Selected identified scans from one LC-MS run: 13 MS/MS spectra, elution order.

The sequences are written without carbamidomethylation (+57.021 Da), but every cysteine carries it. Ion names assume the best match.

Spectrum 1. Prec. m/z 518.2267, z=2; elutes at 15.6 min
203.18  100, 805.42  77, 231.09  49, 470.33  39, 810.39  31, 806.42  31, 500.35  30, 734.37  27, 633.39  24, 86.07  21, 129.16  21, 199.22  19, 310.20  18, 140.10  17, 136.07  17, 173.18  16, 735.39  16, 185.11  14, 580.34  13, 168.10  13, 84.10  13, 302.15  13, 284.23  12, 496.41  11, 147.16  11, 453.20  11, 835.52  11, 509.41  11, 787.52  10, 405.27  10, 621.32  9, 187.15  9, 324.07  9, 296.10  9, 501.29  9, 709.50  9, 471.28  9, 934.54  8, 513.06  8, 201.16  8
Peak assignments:
129.16  y1-H2O
136.07  imm Y
147.16  y1
203.18  a2
231.09  b2
284.23  b3-H2O
302.15  b3
310.20  y2
453.20  y3-NH3
470.33  y3
471.28  y3 isotope
509.41  precursor-H2O^2
633.39  y4
734.37  y5
735.39  y5 isotope
805.42  y6
806.42  y6 isotope
934.54  y7
ID: TEATYCYK (99%)
Formula: C45H66N10O16S

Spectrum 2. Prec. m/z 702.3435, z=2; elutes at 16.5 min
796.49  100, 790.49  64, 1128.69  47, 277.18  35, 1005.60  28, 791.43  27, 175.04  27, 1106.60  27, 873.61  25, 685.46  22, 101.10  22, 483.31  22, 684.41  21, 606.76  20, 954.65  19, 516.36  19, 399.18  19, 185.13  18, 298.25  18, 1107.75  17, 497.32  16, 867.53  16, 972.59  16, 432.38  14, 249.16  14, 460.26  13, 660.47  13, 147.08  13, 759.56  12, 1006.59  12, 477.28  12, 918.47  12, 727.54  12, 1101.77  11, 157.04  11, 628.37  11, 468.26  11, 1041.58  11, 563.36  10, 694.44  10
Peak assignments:
157.04  a2 or y1-H2O
175.04  y1
185.13  b2
298.25  b3
399.18  b4
468.26  b5-H2O
477.28  y4
694.44  b7-NH3
790.49  y7
791.43  y7 isotope
918.47  y8
1005.60  y9
1006.59  y9 isotope
1101.77  b11
1106.60  y10
1107.75  y10 isotope
ID: SPLTSQPTDSSQR (99%)
Formula: C56H94N18O24

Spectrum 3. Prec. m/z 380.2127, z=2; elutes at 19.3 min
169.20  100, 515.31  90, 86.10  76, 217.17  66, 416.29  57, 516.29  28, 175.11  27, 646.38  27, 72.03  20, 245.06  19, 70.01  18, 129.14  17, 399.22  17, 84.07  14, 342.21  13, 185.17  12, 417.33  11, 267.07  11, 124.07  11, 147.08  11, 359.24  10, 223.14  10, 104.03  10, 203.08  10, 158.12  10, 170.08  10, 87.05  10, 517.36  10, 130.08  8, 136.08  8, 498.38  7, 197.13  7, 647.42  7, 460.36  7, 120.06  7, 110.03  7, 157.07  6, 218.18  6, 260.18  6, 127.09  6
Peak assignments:
70.01  imm P
72.03  imm V
104.03  imm M
157.07  y1-H2O
158.12  y1-NH3
175.11  y1
217.17  a2
245.06  b2
342.21  y3-NH3
359.24  y3
399.22  y4-NH3
416.29  y4
417.33  y4 isotope
515.31  y5
516.29  y5 isotope
646.38  y6
647.42  y6 isotope
ID: LMVGPSR (99%)
Formula: C32H58N10O9S

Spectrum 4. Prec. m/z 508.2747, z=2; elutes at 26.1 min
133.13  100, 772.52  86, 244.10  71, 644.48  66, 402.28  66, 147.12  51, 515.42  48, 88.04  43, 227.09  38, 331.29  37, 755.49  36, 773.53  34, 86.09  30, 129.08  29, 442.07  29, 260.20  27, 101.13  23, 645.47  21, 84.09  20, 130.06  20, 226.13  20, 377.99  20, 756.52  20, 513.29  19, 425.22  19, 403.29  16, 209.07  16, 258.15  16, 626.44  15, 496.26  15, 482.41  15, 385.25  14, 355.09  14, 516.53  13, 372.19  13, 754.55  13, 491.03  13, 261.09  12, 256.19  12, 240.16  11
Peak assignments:
86.09  imm L/I
88.04  a1
129.08  y1-H2O
147.12  y1
226.13  b2-H2O
227.09  b2-NH3
244.10  b2
258.15  y5^2
260.20  y2
331.29  y3
355.09  b3-NH3
372.19  b3
385.25  y4-NH3
402.28  y4
403.29  y4 isotope
515.42  y5
516.53  y5 isotope
626.44  y6-H2O
644.48  y6
645.47  y6 isotope
755.49  y7-NH3
756.52  y7-NH3 isotope
772.52  y7
773.53  y7 isotope
ID: DQQEIAAIK (99%)
Formula: C43H74N12O16

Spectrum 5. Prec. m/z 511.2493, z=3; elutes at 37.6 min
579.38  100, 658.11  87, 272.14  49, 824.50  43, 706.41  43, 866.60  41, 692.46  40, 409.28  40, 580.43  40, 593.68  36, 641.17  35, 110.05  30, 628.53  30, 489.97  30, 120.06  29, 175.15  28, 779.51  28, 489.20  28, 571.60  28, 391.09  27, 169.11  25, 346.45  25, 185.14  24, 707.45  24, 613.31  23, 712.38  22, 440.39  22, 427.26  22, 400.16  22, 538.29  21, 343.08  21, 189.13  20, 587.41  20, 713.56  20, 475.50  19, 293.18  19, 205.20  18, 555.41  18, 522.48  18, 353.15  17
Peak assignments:
110.05  imm H
175.15  y1
205.20  y3^2
272.14  y2
391.09  b3
409.28  y3
522.48  y4
538.29  b4
571.60  y10^2
579.38  y5
580.43  y5 isotope
628.53  y11^2
692.46  y6
779.51  y7
866.60  y8
ID: M(ox)ENFQSSLGIHPR (99%)
Formula: C65H102N20O21S

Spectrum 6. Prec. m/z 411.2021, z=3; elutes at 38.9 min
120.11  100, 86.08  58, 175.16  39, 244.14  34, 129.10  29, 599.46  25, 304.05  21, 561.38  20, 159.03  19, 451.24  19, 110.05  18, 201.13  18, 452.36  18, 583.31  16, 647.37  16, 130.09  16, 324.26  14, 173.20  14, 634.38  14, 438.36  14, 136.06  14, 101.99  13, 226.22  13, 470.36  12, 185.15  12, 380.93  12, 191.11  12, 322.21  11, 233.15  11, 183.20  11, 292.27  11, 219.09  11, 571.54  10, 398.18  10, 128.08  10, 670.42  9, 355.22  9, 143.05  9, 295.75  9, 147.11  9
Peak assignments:
86.08  imm L/I
110.05  imm H
175.16  y1
226.22  b3-H2O
244.14  b3
295.75  y4^2
322.21  y2
324.26  y5^2
380.93  y6^2
438.36  y7^2
647.37  y5
ID: GSVLDIGHMM(ox)R (85%); or GSVLDIGHM(ox)MR (15%)
The doubt is over which residue is modified.
Formula: C50H86N16O16S2

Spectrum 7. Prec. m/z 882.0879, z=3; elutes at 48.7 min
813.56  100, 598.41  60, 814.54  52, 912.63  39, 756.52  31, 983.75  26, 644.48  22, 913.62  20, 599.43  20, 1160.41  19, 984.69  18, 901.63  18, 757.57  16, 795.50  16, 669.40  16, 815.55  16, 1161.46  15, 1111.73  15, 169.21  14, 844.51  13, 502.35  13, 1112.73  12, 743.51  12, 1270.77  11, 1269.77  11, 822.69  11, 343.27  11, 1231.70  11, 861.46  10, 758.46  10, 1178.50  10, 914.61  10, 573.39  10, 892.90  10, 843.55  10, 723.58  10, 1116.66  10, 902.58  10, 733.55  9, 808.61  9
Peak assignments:
169.21  b2-NH3
502.35  y5
573.39  y6
644.48  y7
743.51  y8
844.51  y9
861.46  b9
901.63  y10
902.58  y10 isotope
1116.66  b12
1231.70  y13
ID: QGDSSLSGEPSAPTVSNEGTVAAGQAAR (90%)
Formula: C106H174N34O45

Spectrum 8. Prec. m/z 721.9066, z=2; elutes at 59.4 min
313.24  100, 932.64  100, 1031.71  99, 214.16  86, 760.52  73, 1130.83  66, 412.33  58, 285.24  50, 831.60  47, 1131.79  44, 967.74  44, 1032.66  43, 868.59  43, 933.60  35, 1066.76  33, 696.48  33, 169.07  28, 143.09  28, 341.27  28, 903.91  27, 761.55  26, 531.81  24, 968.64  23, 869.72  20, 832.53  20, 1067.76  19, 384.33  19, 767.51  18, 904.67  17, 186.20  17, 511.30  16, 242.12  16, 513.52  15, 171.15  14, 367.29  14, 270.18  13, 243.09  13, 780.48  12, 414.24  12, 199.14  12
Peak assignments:
143.09  b2
186.20  a3
214.16  b3
285.24  a4
313.24  b4
384.33  a5
412.33  b5
511.30  b6
760.52  y6
761.55  y6 isotope
780.48  b9
831.60  y7
832.53  y7 isotope
932.64  y8
933.60  y8 isotope
1031.71  y9
1032.66  y9 isotope
1130.83  y10
1131.79  y10 isotope
ID: AAAVVVTAPM(ox)ELVR (99%)
Formula: C63H111N17O19S

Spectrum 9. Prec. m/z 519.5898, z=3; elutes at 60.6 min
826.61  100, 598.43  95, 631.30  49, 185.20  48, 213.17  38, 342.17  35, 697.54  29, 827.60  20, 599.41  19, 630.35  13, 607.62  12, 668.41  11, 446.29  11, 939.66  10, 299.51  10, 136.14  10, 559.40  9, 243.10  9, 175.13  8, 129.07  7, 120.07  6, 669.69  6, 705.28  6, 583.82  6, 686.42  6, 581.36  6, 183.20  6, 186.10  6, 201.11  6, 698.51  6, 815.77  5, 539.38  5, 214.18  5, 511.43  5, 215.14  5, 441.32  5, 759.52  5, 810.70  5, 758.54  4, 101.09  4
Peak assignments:
101.09  a1
175.13  y1
446.29  y4
559.40  y5
581.36  b5-H2O
630.35  y6
668.41  b6-H2O
686.42  b6
758.54  y7
ID: QEPDESLQALAEAR (90%)
Formula: C64H105N19O26

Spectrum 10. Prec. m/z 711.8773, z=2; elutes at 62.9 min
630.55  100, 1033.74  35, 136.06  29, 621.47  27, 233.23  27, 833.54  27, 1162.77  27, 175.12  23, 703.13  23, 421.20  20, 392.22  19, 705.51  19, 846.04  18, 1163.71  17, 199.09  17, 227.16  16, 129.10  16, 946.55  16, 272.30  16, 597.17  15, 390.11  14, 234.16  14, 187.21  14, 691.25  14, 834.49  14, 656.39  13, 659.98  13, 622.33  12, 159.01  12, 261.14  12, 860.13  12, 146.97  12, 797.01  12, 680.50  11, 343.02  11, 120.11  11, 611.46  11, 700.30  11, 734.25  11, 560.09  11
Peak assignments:
129.10  y1-H2O
146.97  y1
233.23  a2
261.14  b2
390.11  b3
392.22  y4
630.55  y12^2
700.30  b6-H2O
703.13  precursor-H2O^2
705.51  y7
833.54  y8
834.49  y8 isotope
946.55  y9
1033.74  y10
1162.77  y11
1163.71  y11 isotope
ID: YPESLQTLVSASK (99%)
Formula: C63H103N15O22

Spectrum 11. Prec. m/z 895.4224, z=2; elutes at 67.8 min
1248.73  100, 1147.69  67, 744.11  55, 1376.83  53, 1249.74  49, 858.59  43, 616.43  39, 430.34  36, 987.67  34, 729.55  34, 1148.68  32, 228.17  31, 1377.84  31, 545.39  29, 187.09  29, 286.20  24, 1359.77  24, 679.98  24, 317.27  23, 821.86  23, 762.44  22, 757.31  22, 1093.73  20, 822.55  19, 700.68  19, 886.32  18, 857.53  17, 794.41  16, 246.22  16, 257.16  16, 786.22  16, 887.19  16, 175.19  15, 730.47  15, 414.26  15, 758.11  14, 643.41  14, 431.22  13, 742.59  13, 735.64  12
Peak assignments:
175.19  y1
187.09  b2
228.17  y2-H2O
246.22  y2
286.20  b3
317.27  y3
414.26  b4
430.34  y4
431.22  y4 isotope
545.39  y5
616.43  y6
643.41  b6
679.98  y12-H2O^2
729.55  y7
730.47  y7 isotope
744.11  y13-H2O^2
858.59  y8
886.32  precursor-H2O^2
987.67  y9
1147.69  y10
1148.68  y10 isotope
1248.73  y11
1249.74  y11 isotope
1359.77  y12-NH3
1376.83  y12
1377.84  y12 isotope
ID: GEVQQTCEELADLAAR (99%)
Formula: C72H120N22O29S

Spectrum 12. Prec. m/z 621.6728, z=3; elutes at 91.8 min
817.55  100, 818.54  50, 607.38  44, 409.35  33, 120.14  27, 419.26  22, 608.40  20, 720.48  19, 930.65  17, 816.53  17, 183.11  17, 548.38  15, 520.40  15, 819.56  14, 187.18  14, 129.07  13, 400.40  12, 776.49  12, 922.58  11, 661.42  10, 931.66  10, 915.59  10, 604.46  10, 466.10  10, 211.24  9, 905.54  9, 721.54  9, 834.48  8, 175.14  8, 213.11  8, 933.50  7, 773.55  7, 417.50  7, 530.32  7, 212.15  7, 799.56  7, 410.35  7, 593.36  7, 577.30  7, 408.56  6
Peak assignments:
120.14  imm F
175.14  y1
187.18  y3^2
466.10  y8^2
520.40  y4
530.32  b5-H2O
548.38  b5
577.30  a6
607.38  y5
608.40  y5 isotope
720.48  y6
721.54  y6 isotope
773.55  y14-H2O^2
799.56  y7-H2O
817.55  y7
818.54  y7 isotope
834.48  b8
915.59  b9-H2O
930.65  y8
931.66  y8 isotope
933.50  b9
ID: LGETFGQTVLPLSFTPR (99%)
Formula: C86H135N21O25

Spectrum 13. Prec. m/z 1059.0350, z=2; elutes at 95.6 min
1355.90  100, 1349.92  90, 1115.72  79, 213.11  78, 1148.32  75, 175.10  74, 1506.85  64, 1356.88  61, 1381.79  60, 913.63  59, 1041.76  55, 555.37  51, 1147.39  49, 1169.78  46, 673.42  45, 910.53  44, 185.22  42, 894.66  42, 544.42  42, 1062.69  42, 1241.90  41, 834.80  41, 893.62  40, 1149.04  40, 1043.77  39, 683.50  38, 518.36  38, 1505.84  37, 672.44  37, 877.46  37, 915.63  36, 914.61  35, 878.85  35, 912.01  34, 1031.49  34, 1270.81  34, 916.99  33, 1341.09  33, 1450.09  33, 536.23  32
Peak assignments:
175.10  y1
518.36  b5-H2O
536.23  b5
544.42  y4
672.44  y5
877.46  b8
913.63  y7
914.61  y7 isotope
1041.76  y8
1169.78  y9
1355.90  y11
1356.88  y11 isotope
ID: DGFSELLDAQQQLQQLQR (99%)
Formula: C90H145N27O32

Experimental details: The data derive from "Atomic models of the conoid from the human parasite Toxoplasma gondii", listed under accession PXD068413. This one is from Toxoplasma gondii. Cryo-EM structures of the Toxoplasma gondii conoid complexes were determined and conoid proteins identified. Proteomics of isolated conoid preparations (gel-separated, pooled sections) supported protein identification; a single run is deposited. Proteolytic enzyme: trypsin. Which instrument? Orbitrap Eclipse. The fragment scans are low resolution (about ±0.5 m/z).